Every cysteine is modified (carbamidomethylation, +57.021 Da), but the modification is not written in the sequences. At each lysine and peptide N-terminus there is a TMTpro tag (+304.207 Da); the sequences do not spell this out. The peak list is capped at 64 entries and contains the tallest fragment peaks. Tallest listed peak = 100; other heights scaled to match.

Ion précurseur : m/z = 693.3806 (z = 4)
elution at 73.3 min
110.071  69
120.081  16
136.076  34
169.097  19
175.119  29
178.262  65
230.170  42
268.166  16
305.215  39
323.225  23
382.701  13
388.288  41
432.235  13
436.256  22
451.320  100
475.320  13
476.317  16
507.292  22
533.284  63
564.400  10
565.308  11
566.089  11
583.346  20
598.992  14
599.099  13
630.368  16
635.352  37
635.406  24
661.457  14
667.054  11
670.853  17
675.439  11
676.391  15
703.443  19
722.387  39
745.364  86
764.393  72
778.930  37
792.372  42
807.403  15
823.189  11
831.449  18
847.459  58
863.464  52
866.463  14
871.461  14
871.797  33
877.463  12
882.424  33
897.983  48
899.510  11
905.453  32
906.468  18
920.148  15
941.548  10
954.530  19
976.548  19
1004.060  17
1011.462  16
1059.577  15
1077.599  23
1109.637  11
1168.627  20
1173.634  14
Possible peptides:
#1 MAQEVLTHLKEHPDAWTR	99%
Modifications: only the fixed ones | Calculated monoisotopic mass: 2769.4881 Da | Precursor mass error: +1.9 ppm | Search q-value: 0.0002 | Protein match: Exportin-1 (Xpo1, Q6P5F9) | Position in protein: 45-62 | Protein's organism: Mus musculus | Neutral mass: 2769.493 Da | Order not fixed by the main ion series: P13-D14, A15-T17
Peak annotations: y1 +R = 175.119, y4 +AWT = 533.284, y6 +PD = 745.364, y7 +H = 882.424, y8 +E = 1011.462, y9²⁺ +K = 722.387, y10²⁺ +L = 778.930, y11²⁺ +H = 847.459, y11³⁺ = 565.308, y12²⁺ +T = 897.983, y12³⁺ = 598.992, y13²⁺ +L = 954.530, y14²⁺ +V = 1004.060, b1 +M = 436.256, b2 +A = 507.292, b3 +Q = 635.352, b4 +E = 764.393, b5 +V = 863.464, b6 +L = 976.548, b7 +T = 1077.599, b11³⁺ = 630.368, b7-H2O = 1059.577, internal LKE = 675.439, H immonium = 110.071, tag ion = 305.215

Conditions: The sample comes from Mus musculus. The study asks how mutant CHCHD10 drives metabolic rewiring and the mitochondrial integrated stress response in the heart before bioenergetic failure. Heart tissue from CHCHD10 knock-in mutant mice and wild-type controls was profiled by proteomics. Sample conditions: material: heart. Proteolytic enzyme: trypsin. Mass spectrometer: Orbitrap Fusion Lumos. Fragmentation method: HCD.